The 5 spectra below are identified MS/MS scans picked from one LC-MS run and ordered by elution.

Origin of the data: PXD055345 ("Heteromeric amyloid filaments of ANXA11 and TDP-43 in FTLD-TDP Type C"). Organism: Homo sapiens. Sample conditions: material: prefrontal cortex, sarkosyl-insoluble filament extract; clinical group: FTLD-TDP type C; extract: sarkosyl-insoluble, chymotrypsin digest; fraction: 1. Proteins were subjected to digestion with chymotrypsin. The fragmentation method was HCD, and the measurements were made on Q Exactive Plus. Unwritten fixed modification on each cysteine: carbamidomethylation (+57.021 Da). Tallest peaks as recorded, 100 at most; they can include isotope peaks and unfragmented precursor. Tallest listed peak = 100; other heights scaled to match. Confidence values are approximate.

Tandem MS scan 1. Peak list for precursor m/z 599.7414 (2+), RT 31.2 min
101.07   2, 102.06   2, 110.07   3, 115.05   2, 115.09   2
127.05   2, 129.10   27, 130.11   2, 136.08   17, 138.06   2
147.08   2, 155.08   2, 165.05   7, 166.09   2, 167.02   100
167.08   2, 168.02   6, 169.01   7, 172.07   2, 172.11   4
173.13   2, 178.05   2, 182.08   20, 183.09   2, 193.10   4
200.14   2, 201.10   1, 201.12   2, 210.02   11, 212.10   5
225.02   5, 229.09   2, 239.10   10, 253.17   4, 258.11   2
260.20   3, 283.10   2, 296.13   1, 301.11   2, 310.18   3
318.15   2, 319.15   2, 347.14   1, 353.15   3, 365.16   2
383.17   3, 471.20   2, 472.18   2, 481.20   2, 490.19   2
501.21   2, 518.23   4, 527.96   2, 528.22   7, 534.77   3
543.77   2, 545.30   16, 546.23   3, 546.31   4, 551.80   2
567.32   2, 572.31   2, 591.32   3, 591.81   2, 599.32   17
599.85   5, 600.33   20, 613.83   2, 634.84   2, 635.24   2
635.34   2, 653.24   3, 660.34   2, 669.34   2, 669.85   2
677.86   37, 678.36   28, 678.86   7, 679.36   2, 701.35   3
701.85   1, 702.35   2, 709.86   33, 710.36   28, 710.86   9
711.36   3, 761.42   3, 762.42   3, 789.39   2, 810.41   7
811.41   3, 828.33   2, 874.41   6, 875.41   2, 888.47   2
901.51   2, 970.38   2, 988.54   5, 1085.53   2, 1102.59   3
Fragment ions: 182.08: y1 +Y, 239.10: y2 +G, 296.13: y3 +G, 353.15: y4 +G, 481.20: y5 +Q, 653.24: y7 +GN[Deamidated], 970.38: y10 +PGY, 115.05: b2 +GG, 172.07: b3 +G, 229.09: b4 +G, 383.17: b6 +PG, 546.23: b7 +Y, 365.16: b6-H2O, 528.22: b7-H2O, 828.33: b10-H2O, 201.10: a4, 518.23: a7, 101.07: Imm-Q, 136.08: Imm-Y, 183.09: y1 iso1
Possible sequences:
* GGGGPGYGN[Deamidated]QGGGY [0.90]
* GGGGPGYGNQ[Deamidated]GGGY [0.10]
Too few site-determining ions to place the modification firmly.
Formula: C50H67N15O20
Monoisotopic mass: 1197.4687 Da
Explained intensity: 15%
Cleavages seen: 10 of 13
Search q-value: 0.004
Residues whose order the peaks leave open: P5-G6, G8-N9

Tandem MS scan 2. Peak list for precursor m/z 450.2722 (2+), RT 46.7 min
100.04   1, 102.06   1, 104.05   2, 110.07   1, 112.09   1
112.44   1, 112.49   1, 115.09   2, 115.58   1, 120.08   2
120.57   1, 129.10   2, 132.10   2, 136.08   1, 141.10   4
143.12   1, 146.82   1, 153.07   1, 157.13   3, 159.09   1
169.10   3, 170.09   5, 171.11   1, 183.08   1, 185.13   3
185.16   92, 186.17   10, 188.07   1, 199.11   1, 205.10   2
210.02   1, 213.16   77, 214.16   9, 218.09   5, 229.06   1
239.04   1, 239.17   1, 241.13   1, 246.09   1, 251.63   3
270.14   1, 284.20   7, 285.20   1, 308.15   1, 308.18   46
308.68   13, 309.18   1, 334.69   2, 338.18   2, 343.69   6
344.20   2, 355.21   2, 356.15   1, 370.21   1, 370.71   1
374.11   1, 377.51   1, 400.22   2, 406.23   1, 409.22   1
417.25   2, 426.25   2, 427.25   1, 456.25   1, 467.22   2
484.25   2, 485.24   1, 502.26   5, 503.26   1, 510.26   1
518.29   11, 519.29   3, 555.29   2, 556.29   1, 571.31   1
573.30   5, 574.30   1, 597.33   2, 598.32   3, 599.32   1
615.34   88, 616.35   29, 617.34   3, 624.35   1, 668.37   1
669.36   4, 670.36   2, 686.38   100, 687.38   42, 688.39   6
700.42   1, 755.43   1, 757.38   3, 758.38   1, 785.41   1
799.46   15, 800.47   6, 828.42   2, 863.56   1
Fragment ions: 132.10: y1 +L, 417.25: y3 +RE, 518.29: y4 +T, 615.34: y5 +P, 308.18: y5++, 686.38: y6 +A, 343.69: y6++, 799.46: y7 +L, 213.16: b2 +VL, 284.20: b3 +A, 400.22: y3-NH3, 597.33: y5-H2O, 598.32: y5-NH3, 668.37: y6-H2O, 669.36: y6-NH3, 334.69: y6-H2O++, 185.16: a2, 141.10: internal AP-CO, 169.10: internal AP, 171.11: internal PT-CO, 199.11: internal PT, 270.14: internal APT, 355.21: internal PTR, 426.25: internal APTR, 484.25: internal PTRE, 102.06: Imm-E, 112.09: Imm-R-NH3, 186.17: a2 iso1, 214.16: b2 iso1, 285.20: b3 iso1, 308.68: y5++ iso1, 309.18: y5++ iso2, 344.20: y6++ iso1, 427.25: internal APTR iso1, 519.29: y4 iso1, 599.32: y5-NH3 iso1, 616.35: y5 iso1, 670.36: y6-NH3 iso1, 687.38: y6 iso1, 688.39: y6 iso2, 800.47: y7 iso1
Possible sequences:
* VLAPTREL with an M+1 precursor [0.99]
Formula: C40H71N11O12
Monoisotopic mass: 897.5284 Da
Explained intensity: 88%
Cleavages seen: 6 of 7
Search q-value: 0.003
Residues whose order the peaks leave open: R6-E7

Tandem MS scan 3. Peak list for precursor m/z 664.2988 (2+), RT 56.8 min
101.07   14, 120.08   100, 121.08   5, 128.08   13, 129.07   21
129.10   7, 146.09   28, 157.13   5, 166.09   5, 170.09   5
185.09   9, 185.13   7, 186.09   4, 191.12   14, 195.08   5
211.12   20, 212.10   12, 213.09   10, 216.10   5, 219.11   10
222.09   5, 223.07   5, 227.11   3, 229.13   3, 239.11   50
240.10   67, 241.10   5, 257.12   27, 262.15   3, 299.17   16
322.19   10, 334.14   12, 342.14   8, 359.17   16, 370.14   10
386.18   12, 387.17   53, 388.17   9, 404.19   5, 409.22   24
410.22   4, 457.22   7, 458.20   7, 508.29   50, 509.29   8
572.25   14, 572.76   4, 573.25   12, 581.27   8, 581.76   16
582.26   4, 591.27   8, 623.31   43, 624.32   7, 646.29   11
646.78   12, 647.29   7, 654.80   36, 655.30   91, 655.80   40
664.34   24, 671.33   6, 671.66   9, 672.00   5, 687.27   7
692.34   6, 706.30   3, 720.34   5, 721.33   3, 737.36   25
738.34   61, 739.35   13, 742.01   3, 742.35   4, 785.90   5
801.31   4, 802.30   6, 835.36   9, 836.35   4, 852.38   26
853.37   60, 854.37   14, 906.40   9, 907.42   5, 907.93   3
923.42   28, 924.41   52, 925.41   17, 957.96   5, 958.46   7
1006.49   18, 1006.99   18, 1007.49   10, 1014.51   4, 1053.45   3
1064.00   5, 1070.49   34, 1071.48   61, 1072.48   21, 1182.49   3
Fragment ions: 166.09: y1 +F, 322.19: y2 +R, 409.22: y3 +S, 508.29: y4 +V, 623.31: y5 +D, 738.34: y6 +N[Deamidated], 853.37: y7 +D, 924.41: y8 +A, 1071.48: y9 +F, 257.12: b2 +QQ, 404.19: b3 +F, 581.76: b10++, 720.34: y6-H2O, 835.36: y7-H2O, 836.35: y7-NH3, 906.40: y8-H2O, 1053.45: y9-H2O, 1182.49: y10-NH3, 591.27: y10-H2O++, 239.11: b2-H2O, 240.10: b2-NH3, 386.18: b3-H2O, 387.17: b3-NH3, 457.22: b4-H2O, 458.20: b4-NH3, 572.25: b5-H2O, 687.27: b6-H2O, 802.30: b7-H2O, 572.76: b10-H2O++, 101.07: a1, 229.13: a2, 655.30: precursor-H2O++, 191.12: internal FA-CO, 219.11: internal FA, 334.14: internal FAD, 120.08: Imm-F, 121.08: Imm-F iso1, 241.10: b2-NH3 iso1, 388.17: b3-NH3 iso1, 410.22: y3 iso1, 509.29: y4 iso1, 582.26: b10++ iso1, 624.32: y5 iso1, 655.80: precursor-H2O++ iso1, 739.35: y6 iso1, 854.37: y7 iso1, 925.41: y8 iso1, 1072.48: y9 iso1
Possible sequences:
* QQFADN[Deamidated]DVSRF [0.99]
Formula: C57H82N16O21
Monoisotopic mass: 1326.5840 Da
Explained intensity: 66%
Cleavages seen: 9 of 10
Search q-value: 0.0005
Protein match: Peroxisomal multifunctional enzyme type 2 (HSD17B4, P51659)
Residues whose order the peaks leave open: none

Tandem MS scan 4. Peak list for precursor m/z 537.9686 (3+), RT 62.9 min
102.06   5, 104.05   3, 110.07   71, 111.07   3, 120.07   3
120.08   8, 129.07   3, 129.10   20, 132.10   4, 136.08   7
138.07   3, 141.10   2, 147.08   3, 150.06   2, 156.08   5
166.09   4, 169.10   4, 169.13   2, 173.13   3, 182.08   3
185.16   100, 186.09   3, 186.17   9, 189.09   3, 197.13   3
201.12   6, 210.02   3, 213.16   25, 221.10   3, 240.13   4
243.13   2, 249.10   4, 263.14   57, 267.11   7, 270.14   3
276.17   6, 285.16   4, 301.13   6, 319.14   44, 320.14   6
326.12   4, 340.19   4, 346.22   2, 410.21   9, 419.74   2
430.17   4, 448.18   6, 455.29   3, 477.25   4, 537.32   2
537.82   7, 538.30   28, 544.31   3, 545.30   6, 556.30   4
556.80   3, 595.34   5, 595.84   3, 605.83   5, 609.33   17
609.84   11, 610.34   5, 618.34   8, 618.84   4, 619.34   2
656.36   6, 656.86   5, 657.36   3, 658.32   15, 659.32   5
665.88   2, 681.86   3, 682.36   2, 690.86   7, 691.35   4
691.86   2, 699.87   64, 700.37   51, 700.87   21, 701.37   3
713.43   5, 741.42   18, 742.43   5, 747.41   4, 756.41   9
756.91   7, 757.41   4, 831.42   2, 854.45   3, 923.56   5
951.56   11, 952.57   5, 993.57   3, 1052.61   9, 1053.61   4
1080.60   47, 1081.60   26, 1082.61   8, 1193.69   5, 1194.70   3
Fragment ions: 182.08: y1 +Y, 319.14: y2 +H, 448.18: y3 +E, 658.32: y5 +PL, 556.30: y9++, 605.83: y10++ +V, 656.36: y11++ +T, 699.87: y12++ +S, 756.41: y13++ +I, 213.16: b2 +VI, 301.13: y2-H2O, 430.17: y3-H2O, 690.86: y12-H2O++, 691.35: y12-NH3++, 747.41: y13-H2O++, 185.16: a2, 169.13: internal PV-CO, 173.13: internal IS-CO, 189.09: internal ST, 197.13: internal PV, 201.12: internal IS, 243.13: internal LE, 249.10: internal EH-H2O, 267.11: internal EH, 340.19: internal PLE, 477.25: internal PLEH, 102.06: Imm-E, 110.07: Imm-H, 136.08: Imm-Y, 111.07: Imm-H iso1, 186.17: a2 iso1, 320.14: y2 iso1, 556.80: y9++ iso1, 656.86: y11++ iso1, 657.36: y11++ iso2, 659.32: y5 iso1, 700.37: y12++ iso1, 700.87: y12++ iso2, 701.37: y12++ iso3, 756.91: y13++ iso1, 757.41: y13++ iso2
Possible sequences:
* VISTVTRPVPLEHY with an M+1 precursor [0.99]
Formula: C74H119N19O21
Monoisotopic mass: 1609.8828 Da
Explained intensity: 56%
Cleavages seen: 9 of 13
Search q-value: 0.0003
Protein match: Superkiller complex protein 2 (SKIC2, Q15477)
Residues whose order the peaks leave open: T6-V9, P10-L11

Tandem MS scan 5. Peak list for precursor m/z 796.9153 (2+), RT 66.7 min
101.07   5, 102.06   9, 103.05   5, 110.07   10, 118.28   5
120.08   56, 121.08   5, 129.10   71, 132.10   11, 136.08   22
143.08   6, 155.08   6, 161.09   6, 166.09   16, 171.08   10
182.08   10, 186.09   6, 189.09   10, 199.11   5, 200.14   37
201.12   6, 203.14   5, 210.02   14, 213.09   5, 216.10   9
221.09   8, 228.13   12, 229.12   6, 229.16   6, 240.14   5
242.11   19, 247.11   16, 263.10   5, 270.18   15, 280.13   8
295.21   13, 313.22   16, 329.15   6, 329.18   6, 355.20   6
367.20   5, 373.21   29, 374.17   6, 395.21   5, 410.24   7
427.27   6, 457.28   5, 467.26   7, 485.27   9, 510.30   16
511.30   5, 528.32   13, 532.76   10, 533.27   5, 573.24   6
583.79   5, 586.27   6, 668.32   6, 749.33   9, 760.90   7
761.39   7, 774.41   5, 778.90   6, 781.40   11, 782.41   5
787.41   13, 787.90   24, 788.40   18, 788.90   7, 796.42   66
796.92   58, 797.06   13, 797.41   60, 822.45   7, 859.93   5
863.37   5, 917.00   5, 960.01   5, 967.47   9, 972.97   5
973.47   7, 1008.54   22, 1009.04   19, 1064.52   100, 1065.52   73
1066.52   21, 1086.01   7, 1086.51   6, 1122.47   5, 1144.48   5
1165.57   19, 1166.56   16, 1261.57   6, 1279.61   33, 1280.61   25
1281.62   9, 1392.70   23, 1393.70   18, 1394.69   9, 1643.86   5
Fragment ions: 182.08: y1 +Y, 395.21: y3 +RG, 668.32: y5 +CI, 781.40: y6 +L, 967.47: y8 +GE, 1064.52: y9 +P, 532.76: y9++, 1165.57: y10 +T, 1279.61: y11 +N, 1392.70: y12 +L, 760.90: y13++ +K, 200.14: b2 +AK, 313.22: b3 +L, 427.27: b4 +N, 528.32: b5 +T, 221.09: y2-H2O, 295.21: b3-H2O, 410.24: b4-NH3, 510.30: b5-H2O, 787.41: precursor-H2O++, 787.90: precursor-NH3++, 796.42: precursor++, 329.18: internal LNT, 457.28: internal KLNT, 102.06: Imm-E, 136.08: Imm-Y, 533.27: y9++ iso1, 761.39: y13++ iso1, 782.41: y6 iso1, 788.40: precursor-NH3++ iso1, 788.90: precursor-NH3++ iso2, 796.92: precursor++ iso1, 1065.52: y9 iso1, 1066.52: y9 iso2, 1166.56: y10 iso1, 1280.61: y11 iso1, 1281.62: y11 iso2, 1393.70: y12 iso1, 1394.69: y12 iso2
Possible sequences:
* AKLNTPGELCIRGY with an M+1 precursor [0.99]
Formula: C69H114N20O21S
Monoisotopic mass: 1590.8188 Da
Explained intensity: 54%
Cleavages seen: 10 of 13
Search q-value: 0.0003
Protein match: Medium-chain acyl-CoA ligase ACSF2, mitochondrial (ACSF2, Q96CM8)
Residues whose order the peaks leave open: G7-E8, C10-I11, R12-G13